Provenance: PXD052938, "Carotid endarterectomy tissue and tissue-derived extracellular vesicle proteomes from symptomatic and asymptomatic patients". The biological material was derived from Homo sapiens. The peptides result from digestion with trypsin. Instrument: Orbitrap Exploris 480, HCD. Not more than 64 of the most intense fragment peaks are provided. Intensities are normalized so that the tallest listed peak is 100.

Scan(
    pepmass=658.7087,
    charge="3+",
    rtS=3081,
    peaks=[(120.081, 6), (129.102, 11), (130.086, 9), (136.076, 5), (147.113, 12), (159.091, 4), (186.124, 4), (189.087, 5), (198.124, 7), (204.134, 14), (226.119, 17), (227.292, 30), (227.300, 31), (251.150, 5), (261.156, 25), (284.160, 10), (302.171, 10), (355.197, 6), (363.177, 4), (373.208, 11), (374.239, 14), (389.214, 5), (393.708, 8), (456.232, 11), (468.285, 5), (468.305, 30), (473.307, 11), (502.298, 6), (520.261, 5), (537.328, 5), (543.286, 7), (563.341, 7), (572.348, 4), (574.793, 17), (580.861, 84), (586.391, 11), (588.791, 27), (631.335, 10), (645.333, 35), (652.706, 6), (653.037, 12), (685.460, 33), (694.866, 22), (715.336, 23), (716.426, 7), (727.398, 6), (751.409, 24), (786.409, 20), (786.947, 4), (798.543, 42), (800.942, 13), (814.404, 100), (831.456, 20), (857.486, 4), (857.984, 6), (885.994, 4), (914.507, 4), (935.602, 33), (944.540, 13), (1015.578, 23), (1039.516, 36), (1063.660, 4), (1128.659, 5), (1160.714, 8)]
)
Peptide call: GSRIEDGVPQHLVLVLGGK
Match confidence: confident
Molecular formula: C87H148N26O26 | Error: -0.8 ppm | Explained intensity: 74% | Bonds covered: 13 of 18 | Source protein: Collagen alpha-3(VI) chain (COL6A3, P12111) | Location: 1533-1551 | Taxon: Homo sapiens | Residues the ladder does not order: G1-E5, D6-G7
Labelled peaks: 147.113 -> y1, 204.134 -> y2, 261.156 -> y3, 374.239 -> y4, 473.307 -> y5, 586.391 -> y6, 685.460 -> y7, 798.543 -> y8, 935.602 -> y9, 468.305 -> y9^2, 1063.660 -> y10, 1160.714 -> y11, 580.861 -> y11^2, 543.286 -> b5, 715.336 -> b7, 814.404 -> b8, 456.232 -> b9^2, 1039.516 -> b10, 520.261 -> b10^2, 588.791 -> b11^2, 645.333 -> b12^2, 694.866 -> b13^2, 751.409 -> b14^2, 800.942 -> b15^2, 857.486 -> b16^2, 885.994 -> b17^2, 914.507 -> b18^2, 129.102 -> y1-H2O, 130.086 -> y1-NH3, 186.124 -> y2-H2O, 572.348 -> y11-NH3^2, 786.409 -> a8, 652.706 -> precursor-H2O^3, 653.037 -> precursor-NH3^3, 198.124 -> int(PQ-CO), 226.119 -> int(PQ), 251.150 -> int(HL), 363.177 -> int(PQH), 857.984 -> b16^2 isotope